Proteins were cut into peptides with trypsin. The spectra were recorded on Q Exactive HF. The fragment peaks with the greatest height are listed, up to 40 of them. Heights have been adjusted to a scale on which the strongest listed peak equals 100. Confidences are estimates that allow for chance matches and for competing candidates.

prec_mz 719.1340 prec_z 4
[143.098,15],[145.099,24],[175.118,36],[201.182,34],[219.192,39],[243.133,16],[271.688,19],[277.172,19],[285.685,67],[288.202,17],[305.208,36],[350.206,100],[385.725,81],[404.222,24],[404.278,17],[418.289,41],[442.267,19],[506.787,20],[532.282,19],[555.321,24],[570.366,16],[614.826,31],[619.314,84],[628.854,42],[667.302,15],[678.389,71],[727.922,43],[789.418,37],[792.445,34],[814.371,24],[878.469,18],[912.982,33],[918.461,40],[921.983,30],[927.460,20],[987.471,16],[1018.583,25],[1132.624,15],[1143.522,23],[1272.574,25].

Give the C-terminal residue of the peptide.
Arginine (R).

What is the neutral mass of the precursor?
2872.507 Da = 4 × (m/z − 1.00728).

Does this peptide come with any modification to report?
Yes. What should be reported: an iTRAQ 8-plex tag on the N-terminus, an iTRAQ 8-plex tag on K2 and deamidation on N10.

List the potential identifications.
(+304.21)-QK(+304.21)DEFVVEGN(+0.98)SIEAVSQSAAR - 90%

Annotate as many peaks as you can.
619.314 y6
678.389 b6 2+
727.922 b7 2+
628.854 b5 2+
918.461 y9
789.418 y8
175.118 y1
792.445 b8 2+
912.982 b11-H2O 2+
921.983 b11 2+
404.222 y4
555.321 b4 2+
532.282 y5
878.469 b10 2+
243.133 int IE

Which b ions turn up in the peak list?
b4, b5, b6, b7, b8, b10 and b11.